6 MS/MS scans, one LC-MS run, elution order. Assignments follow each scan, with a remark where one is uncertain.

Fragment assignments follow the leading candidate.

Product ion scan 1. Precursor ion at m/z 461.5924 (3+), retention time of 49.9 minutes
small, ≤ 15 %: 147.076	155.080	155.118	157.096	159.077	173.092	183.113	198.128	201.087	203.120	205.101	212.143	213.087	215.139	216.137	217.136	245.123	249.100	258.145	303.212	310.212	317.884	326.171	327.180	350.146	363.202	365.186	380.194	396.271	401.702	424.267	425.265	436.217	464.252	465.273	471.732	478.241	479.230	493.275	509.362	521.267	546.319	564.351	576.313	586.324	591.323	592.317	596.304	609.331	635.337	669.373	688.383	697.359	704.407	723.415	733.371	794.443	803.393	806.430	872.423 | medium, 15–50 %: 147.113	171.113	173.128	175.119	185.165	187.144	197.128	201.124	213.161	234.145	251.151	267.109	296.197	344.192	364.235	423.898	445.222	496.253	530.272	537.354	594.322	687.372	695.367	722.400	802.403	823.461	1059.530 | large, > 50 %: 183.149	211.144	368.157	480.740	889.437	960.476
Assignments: 175.12: y1, 303.21: y2, 586.32: y5, 687.37: y6, 344.19: y6(2+), 802.40: y7, 401.70: y7(2+), 889.44: y8, 445.22: y8(2+), 960.48: y9, 480.74: y9(2+), 1059.53: y10, 530.27: y10(2+), 635.34: y12(2+), 423.90: y12(3+), 211.14: b2, 669.37: y6-18, 872.42: y8-17, 436.22: y8-18(2+), 471.73: y9-18(2+), 521.27: y10-18(2+), 183.15: a2, 159.08: internal AS, 171.11: internal VA, 185.17: internal LV-28, 213.16: internal LV, 258.15: internal VAS, 310.21: internal PLV
Putative peptide: IPLVASDTD[Dehydrated]SVKR
Certainty: 0.40
Also possible: IPLVASDTDS[Dehydrated]VKR, probability 0.35; IPLVASDT[Dehydrated]DSVKR, probability 0.15

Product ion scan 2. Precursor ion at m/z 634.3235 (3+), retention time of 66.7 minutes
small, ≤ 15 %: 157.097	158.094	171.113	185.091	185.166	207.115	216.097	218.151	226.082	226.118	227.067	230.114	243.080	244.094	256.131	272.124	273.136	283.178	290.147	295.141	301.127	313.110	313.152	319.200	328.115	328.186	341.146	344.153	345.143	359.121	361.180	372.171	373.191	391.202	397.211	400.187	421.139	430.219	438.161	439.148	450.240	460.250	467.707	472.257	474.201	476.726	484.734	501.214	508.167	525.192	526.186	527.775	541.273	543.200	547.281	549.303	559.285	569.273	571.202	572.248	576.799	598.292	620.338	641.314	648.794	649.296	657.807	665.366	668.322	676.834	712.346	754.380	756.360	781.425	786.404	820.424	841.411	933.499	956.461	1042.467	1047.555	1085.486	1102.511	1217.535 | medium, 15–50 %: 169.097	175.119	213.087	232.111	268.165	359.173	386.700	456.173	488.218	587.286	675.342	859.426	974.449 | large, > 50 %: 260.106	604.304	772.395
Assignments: 218.15: y2, 319.20: y3, 450.24: y4, 549.30: y5, 620.34: y6, 820.42: y8, 933.50: y9, 1047.56: y10, 665.37: y12(2+), 301.13: b2, 372.17: b3, 501.21: b4, 572.25: b5, 484.73: b8(2+), 541.27: b9(2+), 576.80: b10(2+), 641.31: b11(2+), 676.83: b12(2+), 668.32: b12-17(2+), 273.14: a2
Putative peptide: HYAEAPK[Carbamidomethyl]NIAEAVMTAK
Certainty: 0.40

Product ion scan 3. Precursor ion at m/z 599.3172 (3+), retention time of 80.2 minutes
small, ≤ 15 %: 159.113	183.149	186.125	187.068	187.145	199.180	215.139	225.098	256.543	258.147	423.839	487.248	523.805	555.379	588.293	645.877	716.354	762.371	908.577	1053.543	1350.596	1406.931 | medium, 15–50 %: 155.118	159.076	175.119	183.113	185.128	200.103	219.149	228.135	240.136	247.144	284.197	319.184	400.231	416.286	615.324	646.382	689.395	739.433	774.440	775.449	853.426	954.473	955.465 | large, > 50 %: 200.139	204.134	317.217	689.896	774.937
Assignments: 204.13: y2, 487.25: y5, 588.29: y6, 716.35: y7, 853.43: y8, 954.47: y9, 1053.54: y10, 228.14: b2, 186.13: y2-18, 200.14: a2, 284.20: internal ILG
Putative peptide: NILGMTLVTHQTGPEGK
Certainty: 0.99

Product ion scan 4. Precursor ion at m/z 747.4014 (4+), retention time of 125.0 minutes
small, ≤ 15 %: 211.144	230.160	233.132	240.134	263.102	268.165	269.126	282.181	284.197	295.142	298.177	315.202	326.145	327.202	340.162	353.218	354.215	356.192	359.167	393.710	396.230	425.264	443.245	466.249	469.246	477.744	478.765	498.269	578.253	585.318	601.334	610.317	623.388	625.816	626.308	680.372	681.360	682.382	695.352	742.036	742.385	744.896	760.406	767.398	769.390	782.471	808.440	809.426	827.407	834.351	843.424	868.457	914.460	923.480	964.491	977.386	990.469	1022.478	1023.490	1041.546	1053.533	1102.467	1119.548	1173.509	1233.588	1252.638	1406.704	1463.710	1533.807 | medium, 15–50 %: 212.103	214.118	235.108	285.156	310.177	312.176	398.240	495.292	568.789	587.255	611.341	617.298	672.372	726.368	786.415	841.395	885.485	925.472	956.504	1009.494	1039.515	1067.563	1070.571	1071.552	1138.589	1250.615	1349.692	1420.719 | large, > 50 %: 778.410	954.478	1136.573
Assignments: 310.18: y2, 610.32: y4, 681.36: y5, 778.41: y6, 925.47: y7, 1039.52: y8, 1136.57: y9, 568.79: y9(2+), 1250.62: y10, 625.82: y10(2+), 1349.69: y11, 1420.72: y12, 1533.81: y13, 767.40: y13(2+), 263.10: b2, 601.33: b5, 672.37: b6, 786.42: b7, 393.71: b7(2+), 885.49: b8, 443.25: b8(2+), 956.50: b9, 478.77: b9(2+), 1070.57: b10, 585.32: b11(2+), 760.41: y6-18, 1022.48: y8-17, 1119.55: y9-17, 1233.59: y10-17, 617.30: y10-17(2+), 808.44: y14-17(2+), 769.39: b7-17, 868.46: b8-17, 1053.53: b10-17, 235.11: a2, 211.14: internal PI, 212.10: internal NP, 214.12: internal NV, 282.18: internal PIA, 284.20: internal VIA, 285.16: internal ANV, 326.15: internal NPN, 327.20: internal NVI, 354.22: internal PAK[Carbamidomethyl], 356.19: internal ANVA, 398.24: internal IANV, 495.29: internal PIANV, 1023.49: y8-17+i
Putative peptide: DFKPIANVANVANVIAVNPNFPAK[Carbamidomethyl]DYK
Certainty: 0.70

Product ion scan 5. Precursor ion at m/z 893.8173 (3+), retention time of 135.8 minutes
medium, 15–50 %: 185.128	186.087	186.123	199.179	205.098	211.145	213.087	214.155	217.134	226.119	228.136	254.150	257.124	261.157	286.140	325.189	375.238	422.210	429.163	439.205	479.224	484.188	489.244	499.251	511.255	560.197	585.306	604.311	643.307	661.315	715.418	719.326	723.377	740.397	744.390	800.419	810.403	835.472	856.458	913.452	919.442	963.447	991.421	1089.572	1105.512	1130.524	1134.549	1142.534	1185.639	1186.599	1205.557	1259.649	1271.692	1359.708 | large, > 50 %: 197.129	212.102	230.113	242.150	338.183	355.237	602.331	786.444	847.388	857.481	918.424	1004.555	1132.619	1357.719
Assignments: 489.24: y4, 602.33: y5, 715.42: y6, 786.44: y7, 857.48: y8, 1004.56: y9, 1132.62: y10, 1357.72: y12, 242.15: b2, 355.24: b3, 740.40: b7, 585.31: y5-17, 856.46: y16-17(2+), 1089.57: y21-17(2+), 723.38: b7-17, 835.47: b8-18, 214.16: a2, 254.15: internal PVG, 257.12: internal QGA
Putative peptide: QLIEQGAIPVGNTPQQFAAIIAQDR at M+1
Certainty: 0.90

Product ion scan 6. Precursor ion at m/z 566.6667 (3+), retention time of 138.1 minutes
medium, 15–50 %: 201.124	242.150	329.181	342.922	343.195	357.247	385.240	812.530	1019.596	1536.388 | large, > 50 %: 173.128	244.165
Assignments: 244.17: y2, 357.25: y3, 812.53: y7, 242.15: b2, 329.18: b3, 173.13: internal SL-28, 201.12: internal SL, 343.20: internal LQT
Putative peptide: LQSLENSLQTLLLPK at M+1
Certainty: 0.90

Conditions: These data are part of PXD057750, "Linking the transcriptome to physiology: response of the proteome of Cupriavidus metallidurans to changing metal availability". Sample source (organism): Cupriavidus metallidurans CH34. The sample: medium: Tris-buffered mineral salt medium with sodium gluconate. Enzyme used for proteolysis: trypsin. Fragment spectra were generated by HCD and measured on Orbitrap Exploris 480.